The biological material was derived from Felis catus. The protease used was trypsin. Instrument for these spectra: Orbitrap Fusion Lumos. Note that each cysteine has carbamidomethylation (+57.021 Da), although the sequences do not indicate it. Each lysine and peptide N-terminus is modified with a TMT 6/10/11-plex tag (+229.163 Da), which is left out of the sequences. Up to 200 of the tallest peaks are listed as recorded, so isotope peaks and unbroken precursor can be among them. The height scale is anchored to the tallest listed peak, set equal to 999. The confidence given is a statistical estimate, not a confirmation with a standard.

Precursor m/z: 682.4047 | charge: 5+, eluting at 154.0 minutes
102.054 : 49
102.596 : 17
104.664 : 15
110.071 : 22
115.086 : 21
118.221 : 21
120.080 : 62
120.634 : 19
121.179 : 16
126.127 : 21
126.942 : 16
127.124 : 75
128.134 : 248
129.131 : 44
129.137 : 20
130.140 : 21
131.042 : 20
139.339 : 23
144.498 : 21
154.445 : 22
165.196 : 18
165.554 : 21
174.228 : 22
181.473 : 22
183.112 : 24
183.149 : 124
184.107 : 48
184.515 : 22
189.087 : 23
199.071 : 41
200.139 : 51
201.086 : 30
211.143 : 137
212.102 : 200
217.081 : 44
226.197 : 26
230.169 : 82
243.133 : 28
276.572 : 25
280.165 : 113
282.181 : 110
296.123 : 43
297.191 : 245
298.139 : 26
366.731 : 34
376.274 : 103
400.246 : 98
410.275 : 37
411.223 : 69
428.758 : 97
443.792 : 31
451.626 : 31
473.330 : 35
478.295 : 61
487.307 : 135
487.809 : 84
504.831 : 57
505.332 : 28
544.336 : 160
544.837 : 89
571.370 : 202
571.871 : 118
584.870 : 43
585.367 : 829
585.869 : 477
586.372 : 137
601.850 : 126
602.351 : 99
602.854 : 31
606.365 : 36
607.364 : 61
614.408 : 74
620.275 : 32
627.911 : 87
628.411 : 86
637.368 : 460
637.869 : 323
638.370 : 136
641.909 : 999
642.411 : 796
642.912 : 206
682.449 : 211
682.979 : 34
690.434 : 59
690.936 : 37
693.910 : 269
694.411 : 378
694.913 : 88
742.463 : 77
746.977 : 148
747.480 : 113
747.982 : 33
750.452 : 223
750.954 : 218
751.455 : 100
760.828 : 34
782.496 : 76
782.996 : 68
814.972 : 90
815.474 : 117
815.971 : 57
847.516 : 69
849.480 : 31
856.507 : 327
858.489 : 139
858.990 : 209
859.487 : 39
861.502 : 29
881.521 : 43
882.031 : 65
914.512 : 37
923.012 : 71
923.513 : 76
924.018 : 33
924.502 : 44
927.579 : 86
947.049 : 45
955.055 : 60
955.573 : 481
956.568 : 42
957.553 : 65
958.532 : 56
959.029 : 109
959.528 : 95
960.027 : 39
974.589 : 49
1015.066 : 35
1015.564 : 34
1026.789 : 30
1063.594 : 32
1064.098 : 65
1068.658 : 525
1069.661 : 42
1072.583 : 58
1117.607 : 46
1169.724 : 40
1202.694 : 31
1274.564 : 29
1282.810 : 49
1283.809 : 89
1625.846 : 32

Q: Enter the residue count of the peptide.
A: Length: 25 residues.

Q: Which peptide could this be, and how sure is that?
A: GLKESPVIPLAESELLADILEEARK
Certainty: 99%

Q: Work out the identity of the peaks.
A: 376.274 is y1 +K; 366.731 is y4++ +EAR; 861.502 is y5 +E; 974.589 is y6 +L; 544.336 is y7++ +I; 1202.694 is y8 +D; 601.850 is y8++; 637.368 is y9++ +A; 693.910 is y10++ +L; 750.452 is y11++ +L; 814.972 is y12++ +E; 858.489 is y13++ +S; 923.012 is y14++ +E; 958.532 is y15++ +A; 1015.066 is y16++ +L; 1063.594 is y17++ +P; 443.792 is b4++; 487.307 is b5++ +S; 1169.724 is b7 +PV; 585.367 is b7++; 1282.810 is b8 +I; 641.909 is b8++; 690.434 is b9++ +P; 746.977 is b10++ +L; 782.496 is b11++ +A; 955.055 is b14++ +ESE; 957.553 is y6-NH3; 849.480 is y13-H2O++; 881.521 is b13-H2O++; 183.149 is int. IP-CO; 189.087 is int. ES-CO; 199.071 is int. ES-H2O; 201.086 is int. AE; 211.143 is int. IP; 217.081 is int. ES; 243.133 is int. EL; 282.181 is int. PLA; 411.223 is int. PLAE; 102.054 is imm E; 230.169 is intact tag; 126.127 is reporter; 127.124 is reporter; 128.134 is reporter; 129.131 is reporter; 129.137 is reporter; 130.140 is reporter; 487.809 is b5++ iso1; 544.837 is y7++ iso1; 585.869 is b7++ iso1; 586.372 is b7++ iso2; 602.351 is y8++ iso1; 602.854 is y8++ iso2; 637.869 is y9++ iso1; 638.370 is y9++ iso2; 642.411 is b8++ iso1; 642.912 is b8++ iso2; 690.936 is b9++ iso1; 694.411 is y10++ iso1; 694.913 is y10++ iso2; 747.480 is b10++ iso1; 747.982 is b10++ iso2; 750.954 is y11++ iso1; 751.455 is y11++ iso2; 782.996 is b11++ iso1; 815.474 is y12++ iso1; 815.971 is y12++ iso2; 858.990 is y13++ iso1; 859.487 is y13++ iso2; 882.031 is b13-H2O++ iso1; 923.513 is y14++ iso1; 924.018 is y14++ iso2; 959.029 is y15++ iso1; 959.528 is y15++ iso2; 960.027 is y15++ iso3; 1015.564 is y16++ iso1; 1064.098 is y17++ iso1

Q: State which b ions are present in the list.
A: b4, b5, b7, b8, b9, b10, b11 and b14.

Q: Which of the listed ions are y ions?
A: y1, y4, y5, y6, y7, y8, y9, y10, y11, y12, y13, y14, y15, y16 and y17.

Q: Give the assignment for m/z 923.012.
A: At m/z 923.012 the ion is y14++, which denotes the last 14 residues (ESELLADILEEARK), charge 2+.